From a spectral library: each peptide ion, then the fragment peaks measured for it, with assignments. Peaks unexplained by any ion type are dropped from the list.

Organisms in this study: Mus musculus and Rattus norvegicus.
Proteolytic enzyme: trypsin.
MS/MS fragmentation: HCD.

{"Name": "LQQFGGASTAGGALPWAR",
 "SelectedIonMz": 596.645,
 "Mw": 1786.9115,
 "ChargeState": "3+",
 "mz": [101.071,120.081,159.091,175.119,183.149,186.087,211.144,225.123,242.149,257.125,265.148,370.207,432.234,512.258,517.281,529.287,631.310,642.371,685.332,702.355,713.405,770.427,827.449,898.482],
 "intensity": [78,256,68,204,130,84,84,78,275,68,224,126,74,101,56,999,76,239,70,129,94,275,860,163],
 "annotation": ["imm Q","imm F","imm W","y1","int. LP-CO","int. GGA","int. LP","b2-NH3","b2","int. QQ","y4^2","b3","y3","y4-NH3","b4","y4","b6","y5","b7-NH3","b7","y6","y7","y8","y9"]}
Estimated confidence: secure

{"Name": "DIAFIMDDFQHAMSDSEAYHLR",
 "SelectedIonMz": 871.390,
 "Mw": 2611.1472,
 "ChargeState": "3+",
 "mz": [104.053,110.071,120.081,136.076,175.119,191.117,201.123,219.112,229.118,233.165,261.160,288.204,300.155,332.197,362.102,419.229,425.261,447.223,560.305,588.323,659.360,708.815,763.835,764.340,846.372,846.886,875.433,903.892,961.406,990.459,1018.416,1026.929,1074.950,1077.491,1083.470,1157.006,1157.500,1208.532,1279.570,1416.626,1417.647],
 "intensity": [32,85,238,48,148,136,999,142,712,83,60,62,754,81,46,50,107,221,29,70,104,111,39,49,82,49,197,100,164,57,56,361,38,217,293,106,167,254,278,166,112],
 "annotation": ["imm M","imm H","imm F","imm Y","y1","int. AF-CO","a2","int. AF","b2","int. FI-CO","int. FI","y2","b3","int. IAF","int. MDD","a4","y3","b4","b5","y4","y5","y12^2","y13-H2O^2","y13-NH3^2","y14^2","y14^2+i","y7","y15^2","y16^2","y8","y17-NH3^2","y17^2","y18-NH3^2","y9","y18^2","y19^2","y19^2+i","y10","y11","y12","y12+i"]}
Estimated confidence: secure